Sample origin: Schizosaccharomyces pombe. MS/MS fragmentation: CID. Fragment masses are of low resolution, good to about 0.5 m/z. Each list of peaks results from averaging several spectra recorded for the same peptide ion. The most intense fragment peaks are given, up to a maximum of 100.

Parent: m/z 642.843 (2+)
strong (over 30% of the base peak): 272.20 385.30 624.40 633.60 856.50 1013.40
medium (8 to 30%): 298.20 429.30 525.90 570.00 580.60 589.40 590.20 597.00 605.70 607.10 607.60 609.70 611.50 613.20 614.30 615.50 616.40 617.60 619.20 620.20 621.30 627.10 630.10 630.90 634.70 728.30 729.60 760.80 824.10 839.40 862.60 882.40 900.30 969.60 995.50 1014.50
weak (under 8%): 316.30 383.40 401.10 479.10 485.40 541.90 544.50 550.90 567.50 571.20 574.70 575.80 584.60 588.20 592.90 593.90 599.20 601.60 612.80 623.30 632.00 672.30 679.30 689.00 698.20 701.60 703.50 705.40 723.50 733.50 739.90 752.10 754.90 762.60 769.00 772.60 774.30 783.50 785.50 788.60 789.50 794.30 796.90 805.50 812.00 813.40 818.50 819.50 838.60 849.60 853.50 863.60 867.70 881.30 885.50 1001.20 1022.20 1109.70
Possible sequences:
#1 DSLIQDDILPR - 99%
Modified residues: none; Molecular formula: C55H93N15O20; Calculated monoisotopic mass: 1283.6721 Da; Cleavages seen: 6 of 10; Protein's organism: Schizosaccharomyces pombe; Order not fixed by the main ion series: D1-L3, D7-I8, P10-R11
Interpreted peaks:
  272.20 y2
  298.20 b3-H2O
  316.30 b3
  385.30 y3
  429.30 b4
  633.60 precursor-H2O²⁺
  672.30 b6
  728.30 y6
  856.50 y7
  882.40 b8-H2O
  969.60 y8
  995.50 b9-H2O
  1013.40 b9
  1014.50 b9+i